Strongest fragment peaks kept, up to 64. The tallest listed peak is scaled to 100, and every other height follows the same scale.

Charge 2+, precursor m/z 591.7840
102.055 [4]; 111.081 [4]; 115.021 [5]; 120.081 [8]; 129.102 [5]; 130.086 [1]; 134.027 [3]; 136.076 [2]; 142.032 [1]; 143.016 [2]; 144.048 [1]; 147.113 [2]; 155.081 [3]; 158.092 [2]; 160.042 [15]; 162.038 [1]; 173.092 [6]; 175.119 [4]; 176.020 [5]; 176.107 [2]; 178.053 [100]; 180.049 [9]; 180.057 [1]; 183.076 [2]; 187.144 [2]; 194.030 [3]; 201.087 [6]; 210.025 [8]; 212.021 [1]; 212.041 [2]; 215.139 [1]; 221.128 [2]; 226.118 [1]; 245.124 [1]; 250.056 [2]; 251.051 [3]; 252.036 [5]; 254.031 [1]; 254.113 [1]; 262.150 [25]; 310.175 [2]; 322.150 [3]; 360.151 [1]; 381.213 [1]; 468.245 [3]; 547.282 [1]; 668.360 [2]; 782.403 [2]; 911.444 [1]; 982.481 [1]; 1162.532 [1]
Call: EAAENSLSAYK
How sure: 0.90
Modifications: none
Elemental formula: C50H79N13O20
Calculated monoisotopic mass: 1181.5564 Da
Matched intensity: 15%
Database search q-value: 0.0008
Precursor neutral mass: 1181.553 Da
Residues whose order the peaks leave open: E1-A2, S6-L7
Fragment matches:
102.055	a1
129.102	y1-H2O
130.086	y1-NH3
136.076	Y immonium
147.113	y1
173.092	a2
183.076	b2-H2O
201.087	b2
254.113	b3-H2O
310.175	y2
381.213	y3
468.245	y4
668.360	y6
782.403	y7
911.444	y8
982.481	y9

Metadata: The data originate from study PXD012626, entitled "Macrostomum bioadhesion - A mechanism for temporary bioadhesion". Derived from Macrostomum lignano. Recorded for this sample: strain: DV1; material: adhesive footprints. Cleavage enzyme: trypsin. The instrument in this experiment was Q Exactive; ions were fragmented by HCD.